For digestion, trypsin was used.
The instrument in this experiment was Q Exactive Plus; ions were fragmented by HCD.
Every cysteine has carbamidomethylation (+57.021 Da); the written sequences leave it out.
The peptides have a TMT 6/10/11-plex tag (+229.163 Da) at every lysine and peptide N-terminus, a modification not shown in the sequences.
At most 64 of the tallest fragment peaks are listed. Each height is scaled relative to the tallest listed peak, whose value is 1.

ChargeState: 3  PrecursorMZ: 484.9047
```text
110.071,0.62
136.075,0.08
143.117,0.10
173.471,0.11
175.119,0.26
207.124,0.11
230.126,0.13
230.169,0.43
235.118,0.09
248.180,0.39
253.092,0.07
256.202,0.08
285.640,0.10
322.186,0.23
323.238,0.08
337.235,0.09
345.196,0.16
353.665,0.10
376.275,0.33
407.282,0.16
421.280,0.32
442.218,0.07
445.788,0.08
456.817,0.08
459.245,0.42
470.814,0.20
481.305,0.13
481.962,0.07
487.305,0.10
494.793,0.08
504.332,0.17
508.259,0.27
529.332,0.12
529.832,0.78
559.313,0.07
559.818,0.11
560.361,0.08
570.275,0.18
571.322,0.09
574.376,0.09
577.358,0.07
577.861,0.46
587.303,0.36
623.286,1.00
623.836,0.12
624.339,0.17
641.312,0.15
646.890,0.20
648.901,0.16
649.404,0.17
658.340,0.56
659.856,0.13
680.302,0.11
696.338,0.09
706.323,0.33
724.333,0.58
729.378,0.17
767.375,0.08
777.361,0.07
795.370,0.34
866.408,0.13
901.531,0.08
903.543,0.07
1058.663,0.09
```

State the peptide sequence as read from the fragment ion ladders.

Since the precursor at m/z 484.9047 has charge 3+, its neutral mass is 1451.692 Da.

We read the y series from the C-terminus, starting from water plus a proton (19.018):
y1 175.119: +156.101 = R
y2 322.186: +147.067 = F
y3 459.245: +137.059 = H
y4 587.303: +128.058 = Q
y5 658.340: +71.037 = A
y6 729.378: +71.038 = A
Whole peptide (MH+) minus the last y ion: 723.32 = a gap, not read here

The b-ion series, read from the N-terminus, with a start of 1.007 (one proton):
b1 345.196: +344.189 = D with the terminal +229.16
b2 508.259: +163.063 = Y
b3 623.286: +115.027 = D
b4 724.333: +101.047 = T
b5 795.370: +71.037 = A
b6 866.408: +71.038 = A

Peptide matched to the spectrum: DYDTAAQHFR, computed mass 1451.700 Da.

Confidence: 99%
Peak identities:
110.071 → immonium H
136.075 → immonium Y
175.119 → y1
230.126 → y3++
230.169 → tag ion
285.640 → y4-NH3++
322.186 → y2
345.196 → b1
442.218 → y3-NH3
459.245 → y3
508.259 → b2
570.275 → y4-NH3
587.303 → y4
623.286 → b3
641.312 → y5-NH3
658.340 → y5
696.338 → a4
706.323 → b4-H2O
724.333 → b4
729.378 → y6
767.375 → a5
777.361 → b5-H2O
795.370 → b5
866.408 → b6